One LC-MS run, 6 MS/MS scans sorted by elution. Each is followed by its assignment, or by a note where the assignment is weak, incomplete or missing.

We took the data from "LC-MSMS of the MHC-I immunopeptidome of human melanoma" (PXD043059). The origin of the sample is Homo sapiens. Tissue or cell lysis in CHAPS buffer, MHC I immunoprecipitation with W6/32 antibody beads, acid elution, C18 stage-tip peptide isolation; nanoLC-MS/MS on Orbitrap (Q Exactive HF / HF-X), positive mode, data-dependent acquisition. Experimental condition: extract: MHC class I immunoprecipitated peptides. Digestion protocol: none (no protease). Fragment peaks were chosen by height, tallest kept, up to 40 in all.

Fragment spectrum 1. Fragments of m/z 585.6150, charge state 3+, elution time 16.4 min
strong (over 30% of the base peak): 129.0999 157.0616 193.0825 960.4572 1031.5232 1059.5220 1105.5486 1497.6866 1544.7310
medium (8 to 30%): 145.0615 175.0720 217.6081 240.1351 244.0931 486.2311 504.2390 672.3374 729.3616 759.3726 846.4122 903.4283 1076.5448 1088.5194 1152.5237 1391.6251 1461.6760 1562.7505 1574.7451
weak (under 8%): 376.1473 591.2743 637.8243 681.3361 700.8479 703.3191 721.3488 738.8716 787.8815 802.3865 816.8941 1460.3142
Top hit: no peptide assigned

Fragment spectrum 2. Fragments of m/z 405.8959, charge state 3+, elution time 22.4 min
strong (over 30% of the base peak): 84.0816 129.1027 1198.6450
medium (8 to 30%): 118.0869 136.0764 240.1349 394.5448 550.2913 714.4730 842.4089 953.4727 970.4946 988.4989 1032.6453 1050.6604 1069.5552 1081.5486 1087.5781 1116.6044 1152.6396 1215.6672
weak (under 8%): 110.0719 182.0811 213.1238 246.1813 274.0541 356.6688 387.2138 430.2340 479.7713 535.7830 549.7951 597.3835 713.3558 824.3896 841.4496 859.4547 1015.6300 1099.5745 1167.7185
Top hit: KEDEARIQKV (95%)
Molecular formula: C51H90N16O18; Error: +3.3 ppm; Explained intensity: 46%; Backbone bonds with an ion: 5 of 9; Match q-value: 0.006
Peak annotations: 118.0869: y1+, 246.1813: y2+, 714.4730: y6+, 479.7713: y8++, 1087.5781: y9+, 970.4946: b8+, 549.7951: b9++, 1069.5552: y9-H2O+, 535.7830: y9-NH3++, 240.1349: b2-H2O+, 356.6688: b6-NH3++, 953.4727: b8-NH3+, 1081.5486: b9-NH3+, 1215.6672: parent+, 84.0816: imm. K-NH3

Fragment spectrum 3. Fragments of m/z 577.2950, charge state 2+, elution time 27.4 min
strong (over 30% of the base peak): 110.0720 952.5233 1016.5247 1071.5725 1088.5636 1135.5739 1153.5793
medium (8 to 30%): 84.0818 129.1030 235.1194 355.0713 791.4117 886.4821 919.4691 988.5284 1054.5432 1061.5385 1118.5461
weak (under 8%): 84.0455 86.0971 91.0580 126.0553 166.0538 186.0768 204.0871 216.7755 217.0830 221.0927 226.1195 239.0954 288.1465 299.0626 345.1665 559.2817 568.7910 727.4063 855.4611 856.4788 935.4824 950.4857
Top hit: HPQLQRVEM(ox) (70%)
Peak annotations: 166.0538: y1+, 791.4117: y6+, 919.4691: y7+, 1016.5247: y8+, 235.1194: b2+, 988.5284: b8+, 952.5233: y8-CH4SO+, 345.1665: b3-H2O+, 1153.5793: parent+, 84.0455: imm. E-H2O, 86.0971: imm. L/I, 110.0720: imm. H

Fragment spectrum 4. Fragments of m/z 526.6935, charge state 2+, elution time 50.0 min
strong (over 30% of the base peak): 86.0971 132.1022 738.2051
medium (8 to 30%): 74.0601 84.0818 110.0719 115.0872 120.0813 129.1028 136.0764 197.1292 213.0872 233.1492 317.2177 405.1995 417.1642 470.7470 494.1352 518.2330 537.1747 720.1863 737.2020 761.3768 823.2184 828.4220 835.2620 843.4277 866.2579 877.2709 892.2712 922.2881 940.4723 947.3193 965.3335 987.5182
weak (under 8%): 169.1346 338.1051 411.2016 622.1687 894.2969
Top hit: no peptide assigned

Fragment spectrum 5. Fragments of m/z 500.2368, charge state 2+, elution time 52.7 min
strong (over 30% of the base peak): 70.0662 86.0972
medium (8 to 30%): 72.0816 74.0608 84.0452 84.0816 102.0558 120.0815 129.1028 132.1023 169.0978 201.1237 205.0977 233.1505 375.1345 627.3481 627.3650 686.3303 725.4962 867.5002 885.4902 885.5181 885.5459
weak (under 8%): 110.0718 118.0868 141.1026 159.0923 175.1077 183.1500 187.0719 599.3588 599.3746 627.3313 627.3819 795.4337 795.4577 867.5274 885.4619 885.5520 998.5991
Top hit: no peptide assigned

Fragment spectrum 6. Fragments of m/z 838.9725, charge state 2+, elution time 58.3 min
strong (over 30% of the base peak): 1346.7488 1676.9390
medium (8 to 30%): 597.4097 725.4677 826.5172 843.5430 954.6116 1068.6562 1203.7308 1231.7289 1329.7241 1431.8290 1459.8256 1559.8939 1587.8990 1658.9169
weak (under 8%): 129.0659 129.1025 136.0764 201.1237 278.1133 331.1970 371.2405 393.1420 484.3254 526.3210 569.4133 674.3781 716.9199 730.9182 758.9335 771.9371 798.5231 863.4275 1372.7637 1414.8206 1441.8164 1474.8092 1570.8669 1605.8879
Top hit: LTRLLQTKNYDIGAA (99%)
Molecular formula: C74H125N21O23; Error: +2.8 ppm; Explained intensity: 88%; Backbone bonds with an ion: 12 of 14; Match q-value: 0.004
Peak annotations: 331.1970: y4+, 371.2405: b3+, 484.3254: b4+, 597.4097: b5+, 725.4677: b6+, 826.5172: b7+, 954.6116: b8+, 1068.6562: b9+, 1231.7289: b10+, 1346.7488: b11+, 1459.8256: b12+, 758.9335: b13++, 1587.8990: b14+, 526.3210: b9-NH3++, 1329.7241: b11-NH3+, 1441.8164: b12-H2O+, 1570.8669: b14-NH3+, 569.4133: a5+, 798.5231: a7+, 1203.7308: a10+, 1431.8290: a12+, 1559.8939: a14+, 1676.9390: parent+, 129.0659: int. GA, 278.1133: int. NY, 393.1420: int. NYD, 136.0764: imm. Y